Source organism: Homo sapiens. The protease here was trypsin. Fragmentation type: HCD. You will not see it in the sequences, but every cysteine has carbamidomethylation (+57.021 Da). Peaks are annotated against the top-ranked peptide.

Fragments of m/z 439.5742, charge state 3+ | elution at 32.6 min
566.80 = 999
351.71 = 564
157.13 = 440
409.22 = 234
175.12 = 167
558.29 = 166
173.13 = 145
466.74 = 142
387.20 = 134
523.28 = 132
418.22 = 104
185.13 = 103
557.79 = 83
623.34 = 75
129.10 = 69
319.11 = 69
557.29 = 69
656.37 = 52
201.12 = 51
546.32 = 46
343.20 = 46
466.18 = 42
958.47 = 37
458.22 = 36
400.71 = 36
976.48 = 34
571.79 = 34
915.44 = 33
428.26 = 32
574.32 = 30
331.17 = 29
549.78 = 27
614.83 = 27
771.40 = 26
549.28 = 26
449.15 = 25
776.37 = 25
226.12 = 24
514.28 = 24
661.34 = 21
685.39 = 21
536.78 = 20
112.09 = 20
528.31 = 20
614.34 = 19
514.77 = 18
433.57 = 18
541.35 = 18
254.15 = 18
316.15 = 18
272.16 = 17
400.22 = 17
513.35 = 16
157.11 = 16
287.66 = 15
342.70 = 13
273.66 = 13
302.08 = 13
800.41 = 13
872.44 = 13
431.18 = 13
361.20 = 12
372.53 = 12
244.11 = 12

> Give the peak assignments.
112.09 imm(R-NH3); 157.11 y1-H2O; 157.13 a2; 173.13 internal LS-CO; 175.12 y1; 185.13 b2; 201.12 internal LS; 244.11 internal GW; 254.15 b3-H2O; 272.16 b3; 287.66 y4++; 316.15 internal SLD; 343.20 y5-NH3++; 351.71 y5++; 400.22 y6-H2O++; 400.71 b8++; 409.22 y6++; 431.18 internal SLDD; 433.57 parent-H2O+++; 458.22 y7-NH3++; 466.74 y7++; 514.77 y8-NH3++; 523.28 y8++; 528.31 internal KGWR; 557.29 y4-NH3; 557.79 y9-H2O++; 558.29 y9-NH3++; 566.80 y9++; 574.32 y4; 614.34 y10-H2O++; 614.83 y10-H2O++ isotope; 623.34 y10++; 685.39 y5-NH3; 800.41 b8; 915.44 y7-NH3

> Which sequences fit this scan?
ALSLDDKGWRR
Confidence: 99%

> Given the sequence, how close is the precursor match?
With a calculated m/z of 439.5738, the error comes to +0.8 ppm.